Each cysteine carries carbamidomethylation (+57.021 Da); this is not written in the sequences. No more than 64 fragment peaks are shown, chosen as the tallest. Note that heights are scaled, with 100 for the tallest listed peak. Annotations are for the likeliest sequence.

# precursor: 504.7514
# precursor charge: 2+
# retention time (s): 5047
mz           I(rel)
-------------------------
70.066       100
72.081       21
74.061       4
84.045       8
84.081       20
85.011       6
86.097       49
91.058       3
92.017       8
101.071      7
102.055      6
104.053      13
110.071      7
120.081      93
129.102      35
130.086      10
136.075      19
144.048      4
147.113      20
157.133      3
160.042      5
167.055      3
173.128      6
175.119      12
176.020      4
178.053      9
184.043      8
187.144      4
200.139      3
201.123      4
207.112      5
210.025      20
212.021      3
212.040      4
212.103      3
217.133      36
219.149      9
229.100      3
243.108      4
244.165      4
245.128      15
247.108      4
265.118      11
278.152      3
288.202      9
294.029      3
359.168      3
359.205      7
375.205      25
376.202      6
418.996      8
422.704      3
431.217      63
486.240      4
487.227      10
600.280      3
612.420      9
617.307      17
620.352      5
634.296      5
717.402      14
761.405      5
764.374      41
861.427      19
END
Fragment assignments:
  147.113 y(1)+ +K
  278.152 y(2)+ +M
  375.205 y(3)+ +P
  617.307 y(5)+ +NQ
  764.374 y(6)+ +F
  861.427 y(7)+ +P
  431.217 y(7)++
  245.128 b(2)+ +FP
  634.296 b(5)+ +FNQ
  129.102 y(1)-H2O+
  130.086 y(1)-NH3+
  486.240 y(4)-NH3+
  600.280 y(5)-NH3+
  422.704 y(7)-NH3++
  217.133 a(2)+
  229.100 internal PM
  243.108 internal NQ
  359.168 internal PFN
  487.227 internal PFNQ
  70.066 imm(P)
  84.045 imm(Q-NH3)
  84.081 imm(K-NH3)
  101.071 imm(Q)
  104.053 imm(M)
  120.081 imm(F)
Assignment: FPFNQPMK
Certainty: firm
Modifications: none | Elemental formula: C48H69N11O11S | Precursor error: -1.6 ppm | Matched intensity: 64% | Backbone bonds with an ion: 6 of 7 | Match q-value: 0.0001 | Stretches of unproven order: N4-Q5

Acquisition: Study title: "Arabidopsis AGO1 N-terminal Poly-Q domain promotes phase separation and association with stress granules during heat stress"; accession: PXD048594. The origin of the sample is Arabidopsis thaliana. Digest: trypsin. The measurements were made on Q Exactive Plus.